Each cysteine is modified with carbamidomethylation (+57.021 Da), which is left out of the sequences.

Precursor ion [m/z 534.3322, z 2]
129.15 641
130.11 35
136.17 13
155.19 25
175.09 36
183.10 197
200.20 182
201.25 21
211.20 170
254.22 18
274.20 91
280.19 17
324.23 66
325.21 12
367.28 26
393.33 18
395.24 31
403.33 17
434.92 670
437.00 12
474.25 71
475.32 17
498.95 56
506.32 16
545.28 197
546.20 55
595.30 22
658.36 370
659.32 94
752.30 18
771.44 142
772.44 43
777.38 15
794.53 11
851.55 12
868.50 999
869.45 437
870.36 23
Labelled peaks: 175.09 y1 | 183.10 b2-NH3 | 200.20 b2 | 274.20 y2 | 280.19 b3-NH3 | 434.92 y8²⁺ | 474.25 y4 | 475.32 y4 iso1 | 498.95 y9²⁺ | 506.32 b5-NH3 | 545.28 y5 | 546.20 y5 iso1 | 658.36 y6 | 659.32 y6 iso1 | 771.44 y7 | 772.44 y7 iso1 | 868.50 y8 | 869.45 y8 iso1
Match: AKPLLAAEVR
Chance of being right: 99%
PTMs: none; Precursor error: -0.0 ppm; Order not fixed by the main ion series: A7-E8

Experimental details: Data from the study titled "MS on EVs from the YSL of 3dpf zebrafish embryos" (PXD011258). Sample from Danio rerio. Conditions of this sample: material: extracellular vesicles. Digestion was done with trypsin. MS/MS on LTQ Orbitrap, fragmentation by HCD. Expect fragment mass errors of up to 0.5 m/z.